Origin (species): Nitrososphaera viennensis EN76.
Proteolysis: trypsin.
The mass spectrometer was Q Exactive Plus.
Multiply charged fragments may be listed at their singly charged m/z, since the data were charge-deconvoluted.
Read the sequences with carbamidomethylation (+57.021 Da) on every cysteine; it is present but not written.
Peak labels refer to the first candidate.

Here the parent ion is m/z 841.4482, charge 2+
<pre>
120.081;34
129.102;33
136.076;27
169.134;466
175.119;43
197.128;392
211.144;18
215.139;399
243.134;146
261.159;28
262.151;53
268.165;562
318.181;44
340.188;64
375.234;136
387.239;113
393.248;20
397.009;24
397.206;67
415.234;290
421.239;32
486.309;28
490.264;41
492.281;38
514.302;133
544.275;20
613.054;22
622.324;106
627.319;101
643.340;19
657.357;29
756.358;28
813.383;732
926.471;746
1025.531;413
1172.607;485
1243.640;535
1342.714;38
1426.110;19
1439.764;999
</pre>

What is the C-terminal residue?
Arginine, i.e. R.

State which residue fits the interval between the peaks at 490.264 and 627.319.
The residue matching the gap of 137.055 is histidine (H), residue mass 137.059.

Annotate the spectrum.
y_1 +R	175.119
y_2 +S	262.151
y_3 +I	375.234
y_4 +D	490.264
y_5 +H	627.319
y_6 +E	756.358
y_7 +G	813.383
y_8 +L	926.471
y_9 +V	1025.531
y_10 +F	1172.607
y_11 +A	1243.640
y_11^2	622.324
y_12 +V	1342.714
y_13 +P	1439.764
b_2 +EI	243.134
b_3 +P	340.188
b_6 +VAF	657.357
b_4-18	421.239
b_5-18	492.281
a_2	215.139
int(PV-28)	169.134
int(PV)	197.128
int(IP)	211.144
int(PVA)	268.165
int(VAF)	318.181
int(PVAF)	415.234
int(PVAFV)	514.302
F immonium	120.081

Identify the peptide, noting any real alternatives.
EIPVAFVLGEHDISR
Match confidence: firm, 99%

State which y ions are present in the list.
y1, y2, y3, y4, y5, y6, y7, y8, y9, y10, y11, y12 and y13.